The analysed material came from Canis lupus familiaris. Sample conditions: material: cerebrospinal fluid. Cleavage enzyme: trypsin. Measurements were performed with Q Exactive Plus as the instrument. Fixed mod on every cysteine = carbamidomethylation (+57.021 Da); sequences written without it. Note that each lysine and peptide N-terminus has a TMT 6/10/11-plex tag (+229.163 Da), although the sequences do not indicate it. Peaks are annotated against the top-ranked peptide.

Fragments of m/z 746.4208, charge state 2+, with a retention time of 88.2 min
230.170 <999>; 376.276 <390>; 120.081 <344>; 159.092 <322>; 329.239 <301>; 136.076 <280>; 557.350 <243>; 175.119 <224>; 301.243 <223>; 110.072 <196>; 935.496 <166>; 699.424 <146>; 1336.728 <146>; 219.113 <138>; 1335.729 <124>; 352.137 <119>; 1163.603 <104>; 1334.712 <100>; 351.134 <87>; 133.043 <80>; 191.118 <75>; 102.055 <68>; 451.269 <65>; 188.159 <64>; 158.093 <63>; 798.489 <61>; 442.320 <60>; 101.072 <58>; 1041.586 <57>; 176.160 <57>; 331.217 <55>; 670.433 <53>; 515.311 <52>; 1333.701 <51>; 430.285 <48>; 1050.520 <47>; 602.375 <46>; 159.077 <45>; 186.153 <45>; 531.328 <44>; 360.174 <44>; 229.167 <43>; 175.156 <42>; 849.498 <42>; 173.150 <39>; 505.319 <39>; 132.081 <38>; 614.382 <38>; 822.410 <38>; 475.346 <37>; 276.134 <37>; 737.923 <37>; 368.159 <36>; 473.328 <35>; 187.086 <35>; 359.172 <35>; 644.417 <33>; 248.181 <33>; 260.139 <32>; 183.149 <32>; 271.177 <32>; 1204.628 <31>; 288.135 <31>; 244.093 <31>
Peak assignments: imm(Q) at 101.072, imm(E) at 102.055, imm(Y) at 136.076, y1-NH3 at 158.093, y1 at 175.119, whole tag at 230.170, y2-NH3 at 271.177, a1 at 301.243, b1 at 329.239, b2 at 442.320, y3 at 451.269, b3 at 557.350, b4 at 670.433, b5 at 798.489, y6 at 822.410, y7 at 935.496, b7 at 1041.586, y8 at 1050.520, y9 at 1163.603, b8 at 1204.628
Peptide candidates:
- VLDIQNEYIR 0.99
Modifications: only the fixed ones
Molecular formula: C64[13C]4H111N16[15N]O20
Precursor mass error: -1.7 ppm
Share of listed intensity explained: 47%
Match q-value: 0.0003
Precursor neutral mass: 1490.827 Da
Order not fixed by the main ion series: N6-E7